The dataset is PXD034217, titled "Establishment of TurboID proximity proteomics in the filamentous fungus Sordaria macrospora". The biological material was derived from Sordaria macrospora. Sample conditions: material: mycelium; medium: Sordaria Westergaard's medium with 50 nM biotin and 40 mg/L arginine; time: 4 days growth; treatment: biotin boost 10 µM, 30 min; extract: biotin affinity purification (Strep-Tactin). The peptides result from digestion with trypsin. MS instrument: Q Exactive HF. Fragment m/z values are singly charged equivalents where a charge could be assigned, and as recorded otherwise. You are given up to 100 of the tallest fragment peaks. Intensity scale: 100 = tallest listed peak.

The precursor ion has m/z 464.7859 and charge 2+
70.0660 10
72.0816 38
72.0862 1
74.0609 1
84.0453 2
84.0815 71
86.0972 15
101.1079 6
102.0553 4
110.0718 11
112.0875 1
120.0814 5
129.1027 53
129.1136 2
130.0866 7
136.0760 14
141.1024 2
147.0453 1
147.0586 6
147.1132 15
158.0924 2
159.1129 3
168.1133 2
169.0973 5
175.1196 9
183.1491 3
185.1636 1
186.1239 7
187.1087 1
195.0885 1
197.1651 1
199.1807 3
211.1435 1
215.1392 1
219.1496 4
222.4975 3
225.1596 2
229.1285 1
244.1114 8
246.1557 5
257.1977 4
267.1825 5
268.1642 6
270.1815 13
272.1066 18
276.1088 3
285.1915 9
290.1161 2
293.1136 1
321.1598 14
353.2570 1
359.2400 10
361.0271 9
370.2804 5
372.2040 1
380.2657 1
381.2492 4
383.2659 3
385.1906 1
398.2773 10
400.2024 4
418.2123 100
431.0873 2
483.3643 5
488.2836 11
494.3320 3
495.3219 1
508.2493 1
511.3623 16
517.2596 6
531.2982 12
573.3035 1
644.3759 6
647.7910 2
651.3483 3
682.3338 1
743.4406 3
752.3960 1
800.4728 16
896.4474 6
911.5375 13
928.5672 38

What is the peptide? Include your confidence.
KGVIIPC[Propionamide]K [90%]

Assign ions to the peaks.
70.0660 = P immonium, 72.0816 = V immonium, 84.0815 = K-NH3 immonium, 86.0972 = L/I immonium, 101.1079 = a1, 129.1027 = y1-H2O, 130.0866 = y1-NH3, 147.1132 = y1, 168.1133 = b2-H2O, 169.0973 = b2-NH3, 183.1491 = internal-IP-CO, 186.1239 = b2, 211.1435 = internal-IP, 244.1114 = internal-PC[Propionamide]-CO, 257.1977 = a3, 267.1825 = b3-H2O, 268.1642 = b3-NH3, 270.1815 = internal-GVI, 272.1066 = internal-PC[Propionamide], 285.1915 = b3, 321.1598 = y2, 370.2804 = a4, 380.2657 = b4-H2O, 381.2492 = b4-NH3, 383.2659 = internal-GVII, 385.1906 = internal-IPC[Propionamide], 398.2773 = b4, 400.2024 = y3-H2O, 418.2123 = y3, 483.3643 = a5, 494.3320 = b5-NH3, 511.3623 = b5, 531.2982 = y4, 644.3759 = y5, 800.4728 = y7, 928.5672 = prec

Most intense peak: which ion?
That's y3 at m/z 418.2123, in other words the last 3 residues (PCK), charge 1+.